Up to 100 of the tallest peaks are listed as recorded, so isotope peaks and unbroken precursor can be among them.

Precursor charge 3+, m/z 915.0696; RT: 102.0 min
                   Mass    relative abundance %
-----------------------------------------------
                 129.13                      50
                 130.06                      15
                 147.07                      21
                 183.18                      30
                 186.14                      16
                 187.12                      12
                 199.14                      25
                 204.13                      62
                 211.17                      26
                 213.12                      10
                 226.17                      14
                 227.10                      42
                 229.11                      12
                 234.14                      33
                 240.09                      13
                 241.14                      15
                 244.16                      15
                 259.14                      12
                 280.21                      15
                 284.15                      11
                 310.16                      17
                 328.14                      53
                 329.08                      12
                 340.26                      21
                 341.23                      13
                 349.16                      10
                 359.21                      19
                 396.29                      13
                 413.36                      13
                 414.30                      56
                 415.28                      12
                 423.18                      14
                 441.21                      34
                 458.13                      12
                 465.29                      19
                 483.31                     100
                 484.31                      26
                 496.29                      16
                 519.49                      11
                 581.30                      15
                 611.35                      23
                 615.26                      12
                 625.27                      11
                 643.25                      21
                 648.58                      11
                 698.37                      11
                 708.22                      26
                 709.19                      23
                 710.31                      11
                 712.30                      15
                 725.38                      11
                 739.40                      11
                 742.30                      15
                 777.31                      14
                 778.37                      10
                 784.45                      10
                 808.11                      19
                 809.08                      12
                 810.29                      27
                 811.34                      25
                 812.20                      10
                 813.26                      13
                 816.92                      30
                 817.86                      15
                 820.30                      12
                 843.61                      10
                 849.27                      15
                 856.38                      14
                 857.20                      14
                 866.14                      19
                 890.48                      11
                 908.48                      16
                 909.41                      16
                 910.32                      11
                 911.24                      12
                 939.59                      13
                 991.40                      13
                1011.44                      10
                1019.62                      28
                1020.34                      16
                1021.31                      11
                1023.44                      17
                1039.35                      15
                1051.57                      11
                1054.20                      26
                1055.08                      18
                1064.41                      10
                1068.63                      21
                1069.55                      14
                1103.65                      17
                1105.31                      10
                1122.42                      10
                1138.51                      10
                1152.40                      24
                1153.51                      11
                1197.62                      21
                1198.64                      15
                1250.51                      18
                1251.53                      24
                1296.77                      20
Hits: {"LPETPS(ph)DEDGEVVEEEAQKS(ph)PIGK": "70%", "LPET(ph)PSDEDGEVVEEEAQKS(ph)PIGK": "30%"}
Source protein: Nucleoporin NUP159 (NUP159, P40477) | Residues: 800-823 | Species: Saccharomyces cerevisiae | Measured neutral mass: 2742.187 Da
Fragment assignments (top candidate): 483.31 = y5-H3PO4+; 204.13 = y2+; 414.30 = y4+; 129.13 = y1-H2O+; 441.21 = b4+; 183.18 = a2+; 484.31 = y5-H3PO4+ M+1; 211.17 = b2+; 1152.40 = b11-H3PO4+ or y20++; 1251.53 = b12-H3PO4+; 611.35 = y6-H3PO4+; 340.26 = b3+; 1068.63 = y10-H3PO4+; 147.07 = y1+; 1197.62 = y11-H3PO4+; 1250.51 = b11+ or b23-H3PO4++; 1023.44 = b10-H3PO4+; 1103.65 = y19++; 186.14 = y2-H2O+; 908.48 = y8+; 1198.64 = y11-H3PO4+ M+1; 581.30 = y5+; 1069.55 = y10-H3PO4+ M+1; 423.18 = b4-H2O+; 939.59 = y9-H3PO4+; 396.29 = y4-H2O+; 820.30 = b7+; 415.28 = y4+ M+1; 739.40 = y7-H3PO4+; 890.48 = y8-H2O+; 1064.41 = b9+

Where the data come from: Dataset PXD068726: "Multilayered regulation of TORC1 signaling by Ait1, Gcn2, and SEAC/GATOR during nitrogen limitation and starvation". The origin of the sample is Saccharomyces cerevisiae. For digestion, trypsin was used. The experiment used Orbitrap Fusion Lumos as its mass spectrometer. Fragment tolerance: 0.5 m/z.